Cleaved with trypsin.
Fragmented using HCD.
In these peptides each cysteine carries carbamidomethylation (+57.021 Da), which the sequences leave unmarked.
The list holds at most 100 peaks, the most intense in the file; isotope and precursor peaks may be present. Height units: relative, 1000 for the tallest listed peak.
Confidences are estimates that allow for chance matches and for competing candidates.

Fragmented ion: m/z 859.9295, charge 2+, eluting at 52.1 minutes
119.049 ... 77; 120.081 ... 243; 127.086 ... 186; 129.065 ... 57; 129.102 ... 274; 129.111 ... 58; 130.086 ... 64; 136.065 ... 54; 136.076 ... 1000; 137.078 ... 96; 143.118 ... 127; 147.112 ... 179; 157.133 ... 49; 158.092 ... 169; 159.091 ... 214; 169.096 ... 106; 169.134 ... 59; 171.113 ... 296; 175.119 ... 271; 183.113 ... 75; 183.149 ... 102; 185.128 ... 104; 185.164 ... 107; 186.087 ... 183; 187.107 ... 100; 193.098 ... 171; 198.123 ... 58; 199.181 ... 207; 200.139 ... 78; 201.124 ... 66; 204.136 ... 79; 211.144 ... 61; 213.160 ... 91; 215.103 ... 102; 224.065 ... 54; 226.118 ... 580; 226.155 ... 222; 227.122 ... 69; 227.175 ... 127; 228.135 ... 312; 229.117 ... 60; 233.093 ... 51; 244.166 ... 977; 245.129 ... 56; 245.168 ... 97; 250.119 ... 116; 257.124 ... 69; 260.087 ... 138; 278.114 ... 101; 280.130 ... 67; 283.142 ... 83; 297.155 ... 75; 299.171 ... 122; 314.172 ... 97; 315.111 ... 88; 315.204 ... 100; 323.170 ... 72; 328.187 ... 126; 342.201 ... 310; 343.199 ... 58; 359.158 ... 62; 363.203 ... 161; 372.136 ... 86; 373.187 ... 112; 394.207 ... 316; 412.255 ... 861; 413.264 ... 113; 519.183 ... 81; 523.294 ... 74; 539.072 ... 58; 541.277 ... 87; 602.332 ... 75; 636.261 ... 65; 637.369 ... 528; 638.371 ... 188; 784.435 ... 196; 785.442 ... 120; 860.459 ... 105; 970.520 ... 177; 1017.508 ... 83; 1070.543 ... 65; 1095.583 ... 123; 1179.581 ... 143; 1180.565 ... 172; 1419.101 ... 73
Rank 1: IGGYSGDVWFPQPAPK [high, 99%]
Modifications: none
Calculated mass: 1717.8464 Da
Bond coverage: 9 of 15
Measured neutral mass: 1717.844 Da
Termini: one end was not made by the enzyme
Fragment annotation: {"120.081": "imm F", "129.102": "y1-H2O", "130.086": "y1-NH3", "136.076": "imm Y", "137.078": "imm Y isotope", "143.118": "a2", "147.112": "y1", "159.091": "imm W", "169.096": "internal-PA", "171.113": "b2", "187.107": "internal-DV-CO", "198.123": "internal-PQ-CO", "200.139": "a3", "215.103": "internal-DV", "226.118": "internal-PQ", "226.155": "y2-H2O", "227.122": "internal-PQ isotope", "228.135": "b3", "244.166": "y2", "245.129": "internal-FP", "245.168": "y2 isotope", "260.087": "internal-SGD", "278.114": "internal-GGY", "297.155": "internal-QPA", "315.204": "y3", "323.170": "internal-PQP", "359.158": "internal-SGDV", "373.187": "b4-H2O", "394.207": "internal-PQPA", "412.255": "y4", "523.294": "y5-NH3", "637.369": "y6", "638.371": "y6 isotope", "784.435": "y7", "785.442": "y7 isotope", "970.520": "y8"}